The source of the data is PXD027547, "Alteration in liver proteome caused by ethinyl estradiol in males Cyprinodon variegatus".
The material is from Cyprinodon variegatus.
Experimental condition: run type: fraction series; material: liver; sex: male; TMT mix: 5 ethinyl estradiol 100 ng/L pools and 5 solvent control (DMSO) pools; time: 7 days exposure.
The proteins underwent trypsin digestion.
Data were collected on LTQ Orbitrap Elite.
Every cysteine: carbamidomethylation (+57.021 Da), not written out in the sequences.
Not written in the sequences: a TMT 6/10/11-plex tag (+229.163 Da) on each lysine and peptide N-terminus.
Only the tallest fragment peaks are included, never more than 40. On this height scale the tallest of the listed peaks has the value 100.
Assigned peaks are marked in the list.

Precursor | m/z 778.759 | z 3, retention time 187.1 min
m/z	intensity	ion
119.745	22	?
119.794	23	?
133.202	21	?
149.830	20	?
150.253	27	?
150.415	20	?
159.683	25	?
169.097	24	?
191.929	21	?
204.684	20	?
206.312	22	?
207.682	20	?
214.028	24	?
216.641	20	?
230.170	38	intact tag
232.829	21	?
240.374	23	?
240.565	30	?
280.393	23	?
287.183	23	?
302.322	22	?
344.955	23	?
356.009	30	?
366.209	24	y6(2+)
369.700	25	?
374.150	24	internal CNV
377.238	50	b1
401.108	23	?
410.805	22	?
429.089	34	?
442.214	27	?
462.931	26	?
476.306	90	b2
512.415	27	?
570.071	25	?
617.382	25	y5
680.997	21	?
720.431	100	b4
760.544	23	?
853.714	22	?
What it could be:
  FVPFPAVASANICNVVLMR	0.90
Molecular formula: C104[13C]4H173N26[15N]O26S2
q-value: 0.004